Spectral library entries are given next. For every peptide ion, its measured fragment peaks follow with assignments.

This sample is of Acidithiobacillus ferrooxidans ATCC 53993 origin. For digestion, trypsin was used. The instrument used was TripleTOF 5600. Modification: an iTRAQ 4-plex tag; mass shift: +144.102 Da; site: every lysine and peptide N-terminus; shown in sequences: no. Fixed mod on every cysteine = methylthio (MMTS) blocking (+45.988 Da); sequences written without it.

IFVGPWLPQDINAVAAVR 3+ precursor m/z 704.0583
110.072	20	?
145.109	39	cleaved tag
175.116	17	y1
226.112	14	?
228.154	19	?
253.092	14	?
258.192	25	b1
280.171	14	?
291.219	35	?
308.171	15	?
310.207	12	?
341.142	38	int PQD
379.212	12	?
402.238	22	?
405.260	32	b2
416.257	22	y4
420.254	35	?
440.241	14	?
474.254	14	?
476.292	19	?
500.287	14	?
504.321	34	b3
515.323	17	y5
529.299	14	?
533.340	28	?
561.348	67	b4
565.311	13	?
577.318	13	y11 2+
586.349	23	?
604.329	15	?
611.318	14	?
621.330	14	?
622.307	17	?
632.377	15	?
638.334	20	?
638.340	14	?
639.325	27	?
683.382	12	y7-NH3
700.405	34	y7
734.405	53	?
766.386	16	?
766.399	22	?
813.495	47	y8
816.481	31	a6
828.420	16	?
833.467	16	?
844.476	29	b6
879.479	27	?
928.507	45	y9
930.531	100	?
992.546	15	?
992.569	16	?
1051.605	16	?
1056.577	26	y10
1100.542	24	?
1153.638	61	y11
1157.625	14	?
1244.641	56	?
1343.725	23	?
1414.745	31	?
1769.928	19	?
2423.159	15	?
2567.215	15	?
2567.297	36	?
Reliability: very strong, 99%

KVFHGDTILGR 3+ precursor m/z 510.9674
110.073	90	immonium H
145.110	35	cleaved tag
158.072	28	?
159.099	13	?
175.119	38	y1
187.097	15	?
209.162	28	?
215.118	18	?
228.152	13	?
241.117	13	?
245.117	18	?
258.181	24	?
260.121	32	?
274.119	20	?
289.213	13	?
291.220	42	?
328.192	25	y3-NH3
345.223	28	y3
370.247	19	?
386.760	25	?
387.213	28	?
389.269	31	?
396.172	19	?
398.198	21	?
404.300	33	?
408.217	22	?
417.287	33	?
419.216	28	?
429.265	19	b5 2+
458.299	41	?
464.268	22	?
484.245	20	?
487.272	27	?
494.261	29	?
515.341	28	?
516.363	58	?
528.300	30	b7-H2O 2+
559.348	90	y5
583.317	22	?
604.308	38	?
613.337	23	?
619.354	23	?
635.435	46	?
635.449	28	a3
641.350	19	?
657.346	23	y6-NH3
659.388	23	?
663.437	37	b3
674.389	30	y6
689.357	19	?
729.436	15	?
731.411	100	y7
790.426	18	?
868.465	15	y8
868.478	37	?
876.505	18	?
934.520	13	?
961.487	22	?
972.552	44	b6
1052.601	13	?
1114.563	13	?
1213.680	24	?
1386.747	24	?
2472.615	17	?
Reliability: very strong, 99%

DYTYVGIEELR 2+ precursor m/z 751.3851
145.111	16	?
175.121	21	y1
188.151	16	?
204.149	11	?
232.149	13	?
260.135	26	b1
261.126	10	?
280.166	17	?
288.197	11	?
291.220	11	?
387.259	13	?
388.257	25	?
390.281	12	?
411.181	10	?
416.235	10	?
440.240	14	?
496.267	15	?
506.233	22	b3-H2O
513.310	22	?
524.245	30	b3
532.285	12	?
543.281	12	?
546.272	12	?
567.267	10	?
574.293	12	?
589.331	12	?
612.340	10	?
615.386	21	?
632.298	10	?
659.316	28	?
671.347	14	?
679.379	10	?
687.333	32	?
690.328	10	?
707.393	13	?
716.386	28	y6
728.460	12	?
736.373	11	?
746.406	11	?
776.437	38	?
807.458	13	?
813.393	12	?
815.457	33	y7
843.383	18	?
847.470	17	?
875.458	12	?
902.479	19	?
933.543	14	?
949.536	10	?
960.557	12	?
978.524	26	y8
983.464	15	?
1054.558	10	?
1057.596	100	?
1079.586	26	y9
1144.629	68	?
1242.625	42	y10
1288.707	38	?
1357.666	76	?
1477.784	10	?
1483.716	20	?
1501.788	67	?
1570.796	12	?
1655.881	11	?
Reliability: very strong, 99%

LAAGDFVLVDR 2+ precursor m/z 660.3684
110.071	10	?
120.082	9	immonium F
136.076	9	?
145.109	33	cleaved tag
175.122	24	y1
258.192	13	b1
280.147	9	?
291.214	12	?
292.182	18	y5-H2O 2+
310.155	8	?
328.148	9	?
329.225	12	b2
345.184	8	?
372.239	9	?
387.248	9	?
400.252	13	?
423.227	10	y7-H2O 2+
441.229	9	?
458.280	9	?
462.224	10	?
472.281	11	?
502.278	13	?
525.277	9	?
539.261	9	?
542.279	12	?
549.279	8	?
570.282	22	?
572.318	16	b5
583.316	9	?
601.364	11	y5
611.324	10	?
628.355	15	?
630.350	9	?
632.324	10	?
646.329	10	?
654.340	10	?
672.333	11	?
674.338	8	?
678.351	14	?
696.393	8	?
719.387	14	b6
729.399	9	?
730.432	16	y6-H2O
748.433	26	y6
751.429	8	?
786.441	8	?
818.433	8	?
825.438	10	?
826.424	8	?
870.445	11	?
912.459	11	?
920.484	14	y8
931.524	9	b8
940.501	8	?
956.544	59	?
983.483	11	?
991.519	16	y9
997.551	13	?
999.617	11	?
1027.570	44	?
1062.553	39	y10
1174.640	100	?
1719.901	10	?
1832.929	18	?
Reliability: very strong, 99%